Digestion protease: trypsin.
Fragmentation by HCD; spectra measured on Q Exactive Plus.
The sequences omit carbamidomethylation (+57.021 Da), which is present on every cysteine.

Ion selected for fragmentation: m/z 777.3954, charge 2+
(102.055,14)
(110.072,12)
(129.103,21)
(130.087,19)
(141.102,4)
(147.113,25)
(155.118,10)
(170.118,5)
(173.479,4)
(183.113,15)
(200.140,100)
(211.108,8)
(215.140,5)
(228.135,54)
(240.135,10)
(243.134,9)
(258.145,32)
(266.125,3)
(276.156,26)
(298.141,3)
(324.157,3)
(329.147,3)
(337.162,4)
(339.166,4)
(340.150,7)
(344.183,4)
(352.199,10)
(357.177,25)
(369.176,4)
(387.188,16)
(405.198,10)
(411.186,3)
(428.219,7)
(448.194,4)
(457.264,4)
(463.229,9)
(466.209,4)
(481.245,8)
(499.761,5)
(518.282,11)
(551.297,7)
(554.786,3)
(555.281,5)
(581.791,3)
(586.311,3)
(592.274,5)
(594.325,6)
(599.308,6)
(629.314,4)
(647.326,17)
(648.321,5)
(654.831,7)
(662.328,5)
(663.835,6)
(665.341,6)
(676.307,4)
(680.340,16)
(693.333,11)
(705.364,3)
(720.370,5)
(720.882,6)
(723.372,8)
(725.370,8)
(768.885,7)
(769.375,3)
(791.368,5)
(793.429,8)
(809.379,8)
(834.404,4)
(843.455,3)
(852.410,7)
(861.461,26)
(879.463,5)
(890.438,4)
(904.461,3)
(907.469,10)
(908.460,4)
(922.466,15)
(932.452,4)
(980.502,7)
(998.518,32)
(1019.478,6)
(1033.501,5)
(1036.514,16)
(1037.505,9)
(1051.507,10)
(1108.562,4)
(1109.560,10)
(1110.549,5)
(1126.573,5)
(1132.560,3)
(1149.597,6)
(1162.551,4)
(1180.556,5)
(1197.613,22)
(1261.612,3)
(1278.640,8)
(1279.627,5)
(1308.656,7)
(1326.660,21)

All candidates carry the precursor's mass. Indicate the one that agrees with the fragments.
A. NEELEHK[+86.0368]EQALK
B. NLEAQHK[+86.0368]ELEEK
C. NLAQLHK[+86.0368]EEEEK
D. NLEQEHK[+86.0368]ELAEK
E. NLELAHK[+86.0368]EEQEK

B fits best.

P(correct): 90%
Explained peaks:
imm. E: 102.055
imm. H: 110.072
y1-H2O: 129.103
y1-NH3: 130.087
y1: 147.113
a2: 200.140
b2-NH3: 211.108
internal-LE-CO: 215.140
b2: 228.135
internal-LE: 243.134
y2-H2O: 258.145
internal-QH: 266.125
y2: 276.156
internal-EAQ: 329.147
internal-AQH: 337.162
b3-H2O: 339.166
b3-NH3: 340.150
internal-K[+86.0368]E: 344.183
internal-HK[+86.0368]: 352.199
b3: 357.177
y3-H2O: 387.188
y3: 405.198
b4-NH3: 411.186
b4: 428.219
internal-K[+86.0368]EL: 457.264
internal-HK[+86.0368]E-H2O: 463.229
internal-EAQH: 466.209
internal-HK[+86.0368]E: 481.245
y7^2+: 499.761
y4: 518.282
internal-AQHK[+86.0368]: 551.297
y8-H2O^2+: 554.786
y8-NH3^2+: 555.281
internal-K[+86.0368]ELE: 586.311
internal-HK[+86.0368]EL: 594.325
y9^2+: 599.308
y5-H2O: 629.314
y5: 647.326
y10-H2O^2+: 654.831
y10^2+: 663.835
a6: 665.341
b6-NH3: 676.307
b6: 693.333
y11^2+: 720.370
prec-NH3^2+: 768.885
y6-H2O: 843.455
y6: 861.461
b7-NH3: 890.438
b7: 907.469
y7-H2O: 980.502
y7: 998.518
b8-NH3: 1019.478
b8: 1036.514
y8-H2O: 1108.562
y8-NH3: 1109.560
y8: 1126.573
b9-NH3: 1132.560
b9: 1149.597
y9: 1197.613
b10-NH3: 1261.612
b10: 1278.640
y10-H2O: 1308.656
y10: 1326.660